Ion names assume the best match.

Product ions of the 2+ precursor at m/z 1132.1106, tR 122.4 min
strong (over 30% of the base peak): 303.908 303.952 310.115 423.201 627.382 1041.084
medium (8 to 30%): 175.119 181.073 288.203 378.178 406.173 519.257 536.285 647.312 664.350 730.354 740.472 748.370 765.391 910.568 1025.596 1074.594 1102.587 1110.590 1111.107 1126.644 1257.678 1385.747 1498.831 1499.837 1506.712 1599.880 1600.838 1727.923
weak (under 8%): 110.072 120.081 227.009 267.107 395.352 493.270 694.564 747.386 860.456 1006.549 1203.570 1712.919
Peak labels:
* 110.072 = imm. H
* 175.119 = y1+
* 181.073 = b1+
* 288.203 = y2+
* 310.115 = b2+
* 423.201 = b3+
* 536.285 = b4+
* 627.382 = y5+
* 647.312 = b5-NH3+
* 664.350 = b5+
* 740.472 = y6+
* 747.386 = b6-H2O+
* 748.370 = b6-NH3+
* 765.391 = b6+
* 860.456 = b7-H2O+
* 910.568 = y8+
* 1006.549 = b8+
* 1025.596 = y9+
* 1126.644 = y10+
* 1257.678 = y11+
* 1385.747 = y12+
* 1498.831 = y13+
* 1499.837 = y13+ isotope
* 1506.712 = b13-NH3+
* 1599.880 = y14+
* 1727.923 = y15+
Suggested sequence: [+43.0058]-HEIIQTLQMTDGLIPLEIR
Est. probability: 90%
PTMs: carbamylation on the N-terminus | Molecular formula: C99H167N27O31S | Calculated monoisotopic mass: 2262.2042 Da | Share of listed intensity explained: 63% | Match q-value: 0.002 | Order not shown by the fragments: G12-L13, P15-E17

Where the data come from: Derived from Mus musculus. The sample: genotype: wild type; health: healthy. Enzyme: trypsin. The peptide ions were fragmented by HCD; the mass spectrometer was Q Exactive HF-X.